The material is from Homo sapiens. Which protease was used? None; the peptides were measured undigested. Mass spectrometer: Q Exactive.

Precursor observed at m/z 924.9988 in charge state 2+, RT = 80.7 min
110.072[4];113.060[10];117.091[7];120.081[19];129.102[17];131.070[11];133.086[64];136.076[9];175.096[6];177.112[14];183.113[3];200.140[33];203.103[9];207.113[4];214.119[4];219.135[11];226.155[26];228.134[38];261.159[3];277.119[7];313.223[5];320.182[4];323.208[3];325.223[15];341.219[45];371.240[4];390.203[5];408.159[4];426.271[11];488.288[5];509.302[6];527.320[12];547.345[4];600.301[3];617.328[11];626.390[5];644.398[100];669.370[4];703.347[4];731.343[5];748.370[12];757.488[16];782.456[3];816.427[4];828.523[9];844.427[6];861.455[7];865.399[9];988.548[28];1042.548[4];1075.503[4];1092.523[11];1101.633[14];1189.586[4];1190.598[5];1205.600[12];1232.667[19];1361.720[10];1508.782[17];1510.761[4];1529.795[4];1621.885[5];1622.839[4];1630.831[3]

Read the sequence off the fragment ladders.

The 2+ precursor ion, m/z 924.9988, has neutral mass 1847.983 Da.

For the y series, read from the C-terminus and start from water plus a proton (19.018):
y2 219.135: +200.117 = perhaps L/I + S, or T + V (order unknown)
y3 320.182: +101.047 = T
y5 547.345: +227.163 = perhaps K + V (order unknown)
y6 644.398: +97.053 = P
y7 757.488: +113.090 = L/I
y8 828.523: +71.035 = A
y9 988.548: +160.025 = C(+57.02)
y10 1101.633: +113.085 = L/I
y11 1232.667: +131.034 = M
y12 1361.720: +129.053 = E
y13 1508.782: +147.062 = F
y14 1621.885: +113.103 = L/I
From: last y ion; to: whole peptide (MH+); difference: 227.11 = an unread stretch

b series, N-terminal end first, starting from the mass of a proton (1.007):
b2 228.134: +227.127 = perhaps A + R, or L/I + N, or Q + V (order unknown)
b3 341.219: +113.085 = L/I
b4 488.288: +147.069 = F
b5 617.328: +129.040 = E
b6 748.370: +131.042 = M
b7 861.455: +113.085 = L/I
b9 1092.523: +231.068 = perhaps A + C(+57.02) (order unknown)
b10 1205.600: +113.077 = L/I

The steps fix (227.127 Da)LFEMLC[Carbamidomethyl]ALP(227.163 Da)T(200.117 Da), where a mass stands for residues that they leave open. Each L may be isoleucine.

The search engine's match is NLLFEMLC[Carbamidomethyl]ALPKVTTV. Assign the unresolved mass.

227.127: NL, 227.127 by calculation
227.163: KV, 227.163 by calculation
200.117: TV, 200.116 by calculation
Its calculated mass is 1847.989 Da, and the precursor gives 1847.983.

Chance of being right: 99%
Assignments: y2 = 219.135 | y3 = 320.182 | y5 = 547.345 | y6 = 644.398 | y7 = 757.488 | y8 = 828.523 | y9 = 988.548 | y10 = 1101.633 | y11 = 1232.667 | y12 = 1361.720 | y13 = 1508.782 | y14 = 1621.885 | b2 = 228.134 | b3 = 341.219 | b4 = 488.288 | b5 = 617.328 | b6 = 748.370 | b7 = 861.455 | b9 = 1092.523 | b10 = 1205.600 | y6-H2O = 626.390 | b3-H2O = 323.208 | b5-NH3 = 600.301 | b6-NH3 = 731.343 | b7-NH3 = 844.427 | b9-NH3 = 1075.503 | a2 = 200.140 | a3 = 313.223 | internal TT = 203.103 | internal PK = 226.155 | internal LF = 261.159 | internal FE = 277.119 | internal PKV = 325.223 | internal LFE = 390.203 | internal FEM = 408.159 | internal PKVT = 426.271 | internal PKVTT = 527.320 | F immonium = 120.081